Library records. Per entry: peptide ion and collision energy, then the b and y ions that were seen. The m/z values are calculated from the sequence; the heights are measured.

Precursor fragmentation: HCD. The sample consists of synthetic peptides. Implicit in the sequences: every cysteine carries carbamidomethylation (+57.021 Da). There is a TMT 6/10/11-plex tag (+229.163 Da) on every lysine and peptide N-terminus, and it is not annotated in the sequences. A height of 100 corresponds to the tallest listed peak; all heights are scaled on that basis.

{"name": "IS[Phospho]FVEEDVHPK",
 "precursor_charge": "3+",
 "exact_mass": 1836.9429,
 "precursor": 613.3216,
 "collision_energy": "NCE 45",
 "m_z": [237.168, 305.697, 343.254, 376.276, 473.328, 510.253, 610.387, 657.321, 756.389, 885.432, 1129.502],
 "int": [4, 4, 11, 26, 100, 2, 2, 1, 3, 2, 2],
 "ion": ["y2++", "y3++", "b1", "y1", "y2", "b2", "y3", "b3", "b4", "b5", "b7"]}

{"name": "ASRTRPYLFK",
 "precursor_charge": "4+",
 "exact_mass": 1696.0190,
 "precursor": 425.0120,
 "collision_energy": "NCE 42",
 "m_z": [267.835, 272.674, 300.186, 301.207, 323.198, 354.540, 376.276, 388.239, 392.235, 401.248, 441.257, 449.775, 523.344, 526.826, 531.306, 544.340, 577.350, 587.848, 636.428, 645.388, 661.383, 799.492, 896.544],
 "int": [2, 19, 2, 12, 5, 6, 100, 7, 7, 3, 20, 3, 73, 1, 9, 3, 3, 3, 12, 3, 3, 2, 2],
 "ion": ["b5+++", "b3++", "b6+++", "b1", "b4++", "b7+++", "y1", "b2", "b8+++", "b5++", "b9+++", "b6++", "y2", "y6++", "b7++", "b3", "y7++", "b8++", "y3", "b4", "b9++", "y4", "y5"]}

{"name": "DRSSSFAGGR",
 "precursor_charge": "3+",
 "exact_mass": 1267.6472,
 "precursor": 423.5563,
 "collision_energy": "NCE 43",
 "m_z": [175.119, 232.140, 251.153, 289.162, 345.197, 360.199, 381.701, 455.235, 462.736, 490.754, 507.267, 519.264, 547.775, 594.299, 681.331, 768.363],
 "int": [65, 8, 23, 46, 25, 100, 19, 20, 15, 5, 37, 15, 8, 24, 15, 18],
 "ion": ["y1", "y2", "b2++", "y3", "b1", "y4", "b5++", "b6++", "y9++", "b7++", "y5", "b8++", "b9++", "y6", "y7", "y8"]}

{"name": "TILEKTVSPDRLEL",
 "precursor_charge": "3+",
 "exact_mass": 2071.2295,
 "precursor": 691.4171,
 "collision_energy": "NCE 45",
 "m_z": [132.102, 261.145, 331.218, 444.302, 522.347, 530.330, 557.386, 572.871, 622.405, 645.357, 665.921, 686.429, 693.911, 742.409, 758.433, 771.961, 814.975, 829.441, 871.517, 928.510, 1029.557, 1386.815],
 "int": [15, 3, 100, 68, 26, 75, 43, 42, 25, 4, 18, 34, 5, 19, 10, 18, 8, 18, 5, 10, 12, 4],
 "ion": ["y1", "y2", "b1", "b2", "b5++", "y4", "b3", "b6++", "b7++", "y5", "b8++", "b4", "y10++", "y6", "y11++", "b10++", "y12++", "y7", "y13++", "y8", "y9", "y10"]}

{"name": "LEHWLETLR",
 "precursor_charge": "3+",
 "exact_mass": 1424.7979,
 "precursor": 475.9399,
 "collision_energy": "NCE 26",
 "m_z": [175.119, 305.182, 389.251, 398.221, 409.232, 454.763, 472.297, 477.761, 518.293, 519.284, 569.808, 609.356, 631.377, 817.457],
 "int": [6, 31, 12, 53, 12, 16, 34, 3, 62, 22, 3, 100, 84, 28],
 "ion": ["y1", "b3++", "y3", "b4++", "y6++", "b5++", "b2", "y7++", "y4", "b6++", "b7++", "b3", "y5", "y6"]}

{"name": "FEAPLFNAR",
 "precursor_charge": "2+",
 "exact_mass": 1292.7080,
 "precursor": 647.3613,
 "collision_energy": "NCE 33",
 "m_z": [175.119, 246.156, 359.206, 360.199, 377.239, 506.281, 507.267, 577.318, 620.352, 674.371, 717.404, 787.455, 788.441, 917.484, 934.524, 1048.567, 1119.604],
 "int": [52, 11, 1, 4, 40, 78, 11, 88, 3, 11, 55, 100, 88, 60, 37, 30, 21],
 "ion": ["y1", "y2", "y6++", "y3", "b1", "b2", "y4", "b3", "y5", "b4", "y6", "b5", "y7", "y8", "b6", "b7", "b8"]}

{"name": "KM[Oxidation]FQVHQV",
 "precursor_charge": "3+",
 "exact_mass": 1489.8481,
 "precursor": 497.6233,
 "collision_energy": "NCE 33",
 "m_z": [118.086, 246.145, 294.218, 367.735, 383.204, 441.270, 505.299, 554.833, 623.363, 687.392, 1009.591, 1108.659],
 "int": [3, 21, 3, 3, 13, 5, 55, 100, 83, 1, 2, 4],
 "ion": ["y1", "y2", "b1++", "b2++", "y3", "b3++", "b4++", "b5++", "b6++", "b7++", "b4", "b5"]}

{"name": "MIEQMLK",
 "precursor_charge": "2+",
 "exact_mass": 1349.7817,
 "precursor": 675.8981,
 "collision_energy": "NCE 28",
 "m_z": [361.211, 376.276, 474.295, 489.360, 603.337, 620.400, 731.396, 748.459, 862.436, 877.501, 975.520, 990.586],
 "int": [100, 91, 72, 49, 72, 49, 39, 71, 41, 63, 35, 65],
 "ion": ["b1", "y1", "b2", "y2", "b3", "y3", "b4", "y4", "b5", "y5", "b6", "y6"]}

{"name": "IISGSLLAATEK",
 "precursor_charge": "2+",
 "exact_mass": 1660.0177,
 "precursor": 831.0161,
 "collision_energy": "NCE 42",
 "m_z": [343.254, 376.276, 456.338, 505.318, 543.370, 600.392, 606.366, 677.403, 687.424, 748.440, 800.508, 861.524, 913.592, 974.608, 984.629, 1055.666, 1061.640, 1118.662, 1156.714, 1205.694, 1318.778],
 "int": [100, 42, 30, 13, 12, 9, 15, 14, 27, 13, 18, 7, 13, 2, 8, 3, 1, 2, 1, 4, 3],
 "ion": ["b1", "y1", "b2", "y2", "b3", "b4", "y3", "y4", "b5", "y5", "b6", "y6", "b7", "y7", "b8", "b9", "y8", "y9", "b10", "y10", "y11"]}